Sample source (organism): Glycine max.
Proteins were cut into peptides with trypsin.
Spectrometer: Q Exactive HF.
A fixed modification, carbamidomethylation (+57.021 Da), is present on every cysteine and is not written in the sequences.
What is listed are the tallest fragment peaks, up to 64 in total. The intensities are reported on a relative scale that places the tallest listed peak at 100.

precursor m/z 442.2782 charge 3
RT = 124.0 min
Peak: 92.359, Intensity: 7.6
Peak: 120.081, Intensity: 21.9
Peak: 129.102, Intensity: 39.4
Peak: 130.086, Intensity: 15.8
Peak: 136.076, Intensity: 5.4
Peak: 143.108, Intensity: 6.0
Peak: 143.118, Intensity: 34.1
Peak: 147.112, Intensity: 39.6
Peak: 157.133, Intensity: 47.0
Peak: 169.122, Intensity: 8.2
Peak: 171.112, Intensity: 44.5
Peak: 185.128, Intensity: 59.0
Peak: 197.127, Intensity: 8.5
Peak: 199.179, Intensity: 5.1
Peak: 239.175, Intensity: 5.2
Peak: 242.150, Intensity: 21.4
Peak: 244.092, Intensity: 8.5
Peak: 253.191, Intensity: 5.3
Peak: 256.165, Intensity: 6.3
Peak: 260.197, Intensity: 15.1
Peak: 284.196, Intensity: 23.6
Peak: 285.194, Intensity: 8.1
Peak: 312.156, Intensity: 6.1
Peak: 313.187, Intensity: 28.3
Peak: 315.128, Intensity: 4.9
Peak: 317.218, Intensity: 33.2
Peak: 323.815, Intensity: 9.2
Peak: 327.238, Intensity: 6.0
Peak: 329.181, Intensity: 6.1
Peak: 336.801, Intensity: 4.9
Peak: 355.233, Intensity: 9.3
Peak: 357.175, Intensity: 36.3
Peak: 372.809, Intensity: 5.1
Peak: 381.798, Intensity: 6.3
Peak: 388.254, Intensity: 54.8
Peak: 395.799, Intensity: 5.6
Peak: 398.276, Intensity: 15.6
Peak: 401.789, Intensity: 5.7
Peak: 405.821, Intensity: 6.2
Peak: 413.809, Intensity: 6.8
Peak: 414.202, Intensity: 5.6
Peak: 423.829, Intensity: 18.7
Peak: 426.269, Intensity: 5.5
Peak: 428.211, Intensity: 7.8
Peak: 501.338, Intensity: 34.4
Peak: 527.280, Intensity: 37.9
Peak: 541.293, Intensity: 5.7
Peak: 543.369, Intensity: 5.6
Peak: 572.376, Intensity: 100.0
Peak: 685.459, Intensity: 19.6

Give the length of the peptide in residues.
14 residues.

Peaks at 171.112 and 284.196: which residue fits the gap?
It works out to 113.084, which fits leucine or isoleucine (L/I) (residue mass 113.084).

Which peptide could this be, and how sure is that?
VALAGDIIALAGLK (0.99)

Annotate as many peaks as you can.
129.102 (y1-H2O+), 130.086 (y1-NH3+), 143.118 (a2+), 147.112 (y1+), 157.133 (int AL-CO), 171.112 (b2+), 185.128 (int AL), 242.150 (int LAG), 244.092 (int AGD), 256.165 (int ALA), 260.197 (y2+), 284.196 (b3+), 313.187 (int ALAG), 317.218 (y3+), 327.238 (a4+), 355.233 (b4+), 357.175 (int LAGD), 388.254 (y4+), 501.338 (y5+), 527.280 (b6+), 572.376 (y6+), 685.459 (y7+)

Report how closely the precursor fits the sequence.
+0.1 ppm, based on a calculated m/z of 442.2781.